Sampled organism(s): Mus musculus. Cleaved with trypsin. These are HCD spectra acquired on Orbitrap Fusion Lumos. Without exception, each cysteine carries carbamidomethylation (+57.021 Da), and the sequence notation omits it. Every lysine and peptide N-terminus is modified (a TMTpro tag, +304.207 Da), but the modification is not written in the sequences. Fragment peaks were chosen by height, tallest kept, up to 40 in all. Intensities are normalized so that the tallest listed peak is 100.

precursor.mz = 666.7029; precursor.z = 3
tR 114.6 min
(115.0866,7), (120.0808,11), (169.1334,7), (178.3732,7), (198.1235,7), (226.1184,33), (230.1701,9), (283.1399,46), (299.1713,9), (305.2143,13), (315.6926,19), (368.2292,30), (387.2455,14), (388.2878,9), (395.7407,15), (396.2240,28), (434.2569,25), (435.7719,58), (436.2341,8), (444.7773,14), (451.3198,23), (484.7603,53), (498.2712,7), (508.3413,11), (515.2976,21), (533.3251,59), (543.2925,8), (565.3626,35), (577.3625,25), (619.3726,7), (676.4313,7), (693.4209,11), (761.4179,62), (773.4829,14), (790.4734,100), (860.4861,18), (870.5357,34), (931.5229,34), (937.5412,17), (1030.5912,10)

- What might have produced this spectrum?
  EVPMVAVPPVGS(+79.97)K
Confidence: confident

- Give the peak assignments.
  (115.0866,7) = ?, (120.0808,11) = ?, (169.1334,7) = ?, (178.3732,7) = ?, (198.1235,7) = ?, (226.1184,33) = ?, (230.1701,9) = ?, (283.1399,46) = ?, (299.1713,9) = ?, (305.2143,13) = whole tag, (315.6926,19) = ?, (368.2292,30) = ?, (387.2455,14) = y5-H3PO4^2, (388.2878,9) = ?, (395.7407,15) = ?, (396.2240,28) = ?, (434.2569,25) = b1, (435.7719,58) = y6-H3PO4^2, (436.2341,8) = y5^2, (444.7773,14) = ?, (451.3198,23) = y1, (484.7603,53) = y6^2, (498.2712,7) = int(PMVAV), (508.3413,11) = ?, (515.2976,21) = ?, (533.3251,59) = b2, (543.2925,8) = ?, (565.3626,35) = ?, (577.3625,25) = y3-H3PO4, (619.3726,7) = ?, (676.4313,7) = y4-H3PO4, (693.4209,11) = ?, (761.4179,62) = b4, (773.4829,14) = y5-H3PO4, (790.4734,100) = ?, (860.4861,18) = b5, (870.5357,34) = y6-H3PO4, (931.5229,34) = b6, (937.5412,17) = ?, (1030.5912,10) = b7